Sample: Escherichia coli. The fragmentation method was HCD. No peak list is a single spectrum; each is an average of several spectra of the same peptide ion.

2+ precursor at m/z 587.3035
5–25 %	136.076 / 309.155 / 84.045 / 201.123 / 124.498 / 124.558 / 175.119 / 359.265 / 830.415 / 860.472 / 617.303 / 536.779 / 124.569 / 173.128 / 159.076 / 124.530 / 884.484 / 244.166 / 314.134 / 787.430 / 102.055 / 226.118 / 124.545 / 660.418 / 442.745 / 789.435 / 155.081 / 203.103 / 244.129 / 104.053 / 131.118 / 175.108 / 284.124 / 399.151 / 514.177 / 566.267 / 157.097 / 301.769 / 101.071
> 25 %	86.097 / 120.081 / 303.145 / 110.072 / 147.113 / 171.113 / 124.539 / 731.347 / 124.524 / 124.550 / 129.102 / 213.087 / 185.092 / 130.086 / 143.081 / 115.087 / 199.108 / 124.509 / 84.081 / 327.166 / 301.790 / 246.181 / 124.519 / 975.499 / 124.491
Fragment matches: imm(K-NH3) (84.081) | imm(L/I) (86.097) | y1-H2O (129.102) | y1-NH3 (130.086) | y1 (147.113) | a2 (171.113) | b2 (199.108) | y2 (246.181) | int(PDA) (284.124) | b3 (314.134) | y3 (359.265) | int(PDAD) (399.151) | int(PDADD) (514.177) | y10(2+) (536.779) | y7 (789.435) | y8 (860.472) | y9 (975.499)
Proposed peptide: TPDADDTVLVK
Conf.: very high
Mods: none
Monoisotopic mass: 1172.5925 Da
Share of listed intensity explained: 31%
Cleavages seen: 7 of 10